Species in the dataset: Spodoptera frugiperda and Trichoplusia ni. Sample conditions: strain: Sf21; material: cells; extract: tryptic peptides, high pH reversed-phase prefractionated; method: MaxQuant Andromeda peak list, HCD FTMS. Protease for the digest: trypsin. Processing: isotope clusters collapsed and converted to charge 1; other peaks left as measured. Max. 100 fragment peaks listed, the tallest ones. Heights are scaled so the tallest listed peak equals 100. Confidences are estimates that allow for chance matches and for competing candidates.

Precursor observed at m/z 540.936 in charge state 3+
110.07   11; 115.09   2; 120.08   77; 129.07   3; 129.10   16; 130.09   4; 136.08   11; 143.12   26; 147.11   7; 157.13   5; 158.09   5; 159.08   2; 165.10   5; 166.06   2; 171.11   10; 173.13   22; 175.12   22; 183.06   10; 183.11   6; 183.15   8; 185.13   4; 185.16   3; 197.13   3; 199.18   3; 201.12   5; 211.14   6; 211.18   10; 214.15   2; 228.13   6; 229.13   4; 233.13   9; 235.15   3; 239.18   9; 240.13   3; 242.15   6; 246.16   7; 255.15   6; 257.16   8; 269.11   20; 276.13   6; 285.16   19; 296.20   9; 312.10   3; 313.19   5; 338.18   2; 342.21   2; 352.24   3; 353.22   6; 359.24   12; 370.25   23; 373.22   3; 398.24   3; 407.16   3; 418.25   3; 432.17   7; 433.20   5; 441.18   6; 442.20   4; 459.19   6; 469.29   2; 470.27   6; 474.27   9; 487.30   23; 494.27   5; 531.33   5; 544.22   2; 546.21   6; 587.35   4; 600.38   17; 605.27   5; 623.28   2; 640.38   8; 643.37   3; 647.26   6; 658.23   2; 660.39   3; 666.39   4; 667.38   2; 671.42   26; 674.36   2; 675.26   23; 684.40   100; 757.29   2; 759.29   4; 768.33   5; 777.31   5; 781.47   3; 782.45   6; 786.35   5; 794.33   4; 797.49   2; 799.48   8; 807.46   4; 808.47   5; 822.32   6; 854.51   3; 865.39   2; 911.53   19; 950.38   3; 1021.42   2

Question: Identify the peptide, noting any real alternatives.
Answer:
* MHYNEFQALQLAR	99%

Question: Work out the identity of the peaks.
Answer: imm(F) (120.08), y(6) (671.42), y(4) (487.30), b(5) (675.26), y(1) (175.12), b(2) (269.11), y(5) (600.38), y(3) (359.24), imm(H) (110.07), imm(Y) (136.08), y(7) (799.48), b(3) (432.17), y(2) (246.16), y(4)-NH3 (470.27), b(6) (822.32), y(7)-NH3 (782.45), b(4) (546.21), a(5) (647.26), int(QAL) (313.19), y(1)-NH3 (158.09), a(6) (794.33), y(2)-NH3 (229.13), int(YNE) (407.16), b(7) (950.38), int(HYNE) (544.22), y(3)-NH3 (342.21), y(4)-H2O (469.29), b(8) (1021.42), b(5)-NH3 (658.23)

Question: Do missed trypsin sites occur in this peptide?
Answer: No missed cleavages.

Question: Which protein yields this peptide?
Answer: Protein phosphatase inhibitor 2 (LOC118271738, A0A2H1W780, Spodoptera frugiperda), residues 134 to 146; it is shared, with other genes numbering 1.

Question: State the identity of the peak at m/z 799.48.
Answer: For m/z 799.48, the assignment is y(7): the last 7 residues (QALQLAR), charge 1+.